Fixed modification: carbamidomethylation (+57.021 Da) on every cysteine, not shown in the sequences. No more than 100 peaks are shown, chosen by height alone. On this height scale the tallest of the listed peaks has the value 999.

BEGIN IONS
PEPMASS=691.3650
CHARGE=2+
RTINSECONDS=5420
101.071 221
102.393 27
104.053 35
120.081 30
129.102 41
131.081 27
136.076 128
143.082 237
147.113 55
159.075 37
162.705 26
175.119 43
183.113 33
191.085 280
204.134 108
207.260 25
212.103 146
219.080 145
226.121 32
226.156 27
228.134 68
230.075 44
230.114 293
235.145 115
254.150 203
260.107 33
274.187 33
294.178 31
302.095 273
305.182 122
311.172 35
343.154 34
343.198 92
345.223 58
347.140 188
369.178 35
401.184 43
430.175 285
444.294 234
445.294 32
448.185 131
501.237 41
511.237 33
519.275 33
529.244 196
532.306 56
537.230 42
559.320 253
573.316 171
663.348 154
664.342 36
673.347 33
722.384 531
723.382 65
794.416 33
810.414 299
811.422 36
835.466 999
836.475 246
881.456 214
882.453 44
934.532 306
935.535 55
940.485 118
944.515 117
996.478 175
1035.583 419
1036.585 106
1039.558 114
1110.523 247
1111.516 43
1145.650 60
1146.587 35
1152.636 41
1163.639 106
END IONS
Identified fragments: 175.119 y1 +R, 274.187 y2 +V, 345.223 y3 +A, 444.294 y4 +V, 559.320 y5 +D, 722.384 y6 +Y, 835.466 y7 +L, 934.532 y8 +V, 1035.583 y9 +T, 1163.639 y10 +Q, 219.080 b2 +SM, 347.140 b3 +Q, 448.185 b4 +T, 573.316 y10-H2O++, 430.175 b4-H2O, 529.244 b5-H2O, 191.085 a2, 212.103 QT-H2O internal, 230.114 QT internal, 260.107 MQ internal, 101.071 imm Q, 104.053 imm M, 136.076 imm Y, 445.294 y4 isotope, 723.382 y6 isotope, 836.475 y7 isotope, 935.535 y8 isotope, 1036.585 y9 isotope
Likeliest peptide: SMQTVLYDVAVR
Probability correct: 90%
Modified residues: none; Molecular formula: C60H100N16O19S; Explained intensity: 60%; Cleavages seen: 10 of 11; Measured neutral mass: 1380.715 Da; Order not fixed by the main ion series: S1-M2
Apparently also in the isolation window: GTLNDAFMNLTGK, charge 2, m/z 691.34; its peaks: 147.113 y1, 159.075 b2, 204.134 y2, 305.182 y3, 532.306 y5, 663.348 y6, 810.414 y7, 881.456 y8, 996.478 y9, 1110.523 y10

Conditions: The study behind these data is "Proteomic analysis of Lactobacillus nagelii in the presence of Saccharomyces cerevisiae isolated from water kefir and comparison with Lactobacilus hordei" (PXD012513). Experimental condition: organism: Liquorilactobacillus hordei; strain: TMW 1.1822; material: whole culture cells; treatment: none (single culture); time: 10 hour; medium: water kefir medium. Protease for the digest: trypsin. Instrument: Q Exactive HF, HCD.